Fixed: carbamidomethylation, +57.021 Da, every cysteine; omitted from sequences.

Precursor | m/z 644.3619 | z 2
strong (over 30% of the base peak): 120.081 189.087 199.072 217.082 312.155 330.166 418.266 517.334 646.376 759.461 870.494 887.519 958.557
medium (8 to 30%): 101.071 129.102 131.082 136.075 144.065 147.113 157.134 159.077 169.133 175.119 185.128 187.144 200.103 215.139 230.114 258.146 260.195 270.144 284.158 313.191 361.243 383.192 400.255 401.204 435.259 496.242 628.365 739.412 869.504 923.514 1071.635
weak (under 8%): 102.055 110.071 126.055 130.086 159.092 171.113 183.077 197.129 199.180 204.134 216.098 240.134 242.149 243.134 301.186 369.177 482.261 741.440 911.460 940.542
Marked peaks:
147.113,y1
260.195,y2
361.243,y3
418.266,y4
517.334,y5
646.376,y6
759.461,y7
887.519,y8
958.557,y9
1071.635,y10
217.082,b2
330.166,b3
401.204,b4
129.102,y1-H2O
130.086,y1-NH3
400.255,y4-H2O
628.365,y6-H2O
869.504,y8-H2O
870.494,y8-NH3
435.259,y8-H2O(2+)
940.542,y9-H2O
199.072,b2-H2O
312.155,b3-H2O
383.192,b4-H2O
189.087,a2
131.082,internal GT-CO
157.134,internal LA-CO
159.077,internal GT
185.128,internal LA
187.144,internal TL-CO
197.129,internal TL-H2O
200.103,internal AQ
215.139,internal TL
240.134,internal VGT-H2O
242.149,internal QL
243.134,internal LE
258.146,internal VGT
101.071,imm Q
102.055,imm E
Peptide candidates:
- DTLAQLEVGTLK, probability 99%
PTMs: none | Error: +0.8 ppm | Explained intensity: 80% | Source protein: Cytochrome b5 heme-binding domain-containing protein (BJF96_g2893, A0A2J8EGE5) | Location: 67-78 | Measured neutral mass: 1286.709 Da | Order not fixed by the main ion series: D1-T2

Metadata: This one is from Verticillium dahliae JR2. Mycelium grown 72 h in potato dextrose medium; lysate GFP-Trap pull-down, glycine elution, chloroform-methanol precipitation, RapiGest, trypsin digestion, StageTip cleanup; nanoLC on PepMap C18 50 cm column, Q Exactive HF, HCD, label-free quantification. Experimental condition: strain: JR2; material: mycelium; medium: potato dextrose medium; time: 72 h growth; extract: GFP-Trap affinity pull-down. Protease: trypsin. Data were collected on Q Exactive HF. Fragment peaks have been charge-reduced to 1+ wherever their charge could be determined.